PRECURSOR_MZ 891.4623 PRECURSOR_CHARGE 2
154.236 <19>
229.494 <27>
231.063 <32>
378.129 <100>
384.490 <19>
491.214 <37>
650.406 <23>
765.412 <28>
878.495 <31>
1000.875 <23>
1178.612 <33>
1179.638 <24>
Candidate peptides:
  DDFILNWLDVQYLK (0.90)
Modified residues: none; Chemical formula: C85H124N18O24; Calculated monoisotopic mass: 1780.9036 Da; Matched intensity: 66%; Bonds covered: 6 of 13; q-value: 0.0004; Neutral mass: 1780.910 Da; Order taken from the database: N6-W7, D9-K14
Fragment annotation:
b3: 378.129
b4: 491.214
y9: 1178.612
b2: 231.063
y7: 878.495
y6: 765.412

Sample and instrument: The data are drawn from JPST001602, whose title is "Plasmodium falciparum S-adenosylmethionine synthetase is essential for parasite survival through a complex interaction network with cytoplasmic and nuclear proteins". Proteolysis was carried out with trypsin. MS2 fragmentation method: HCD.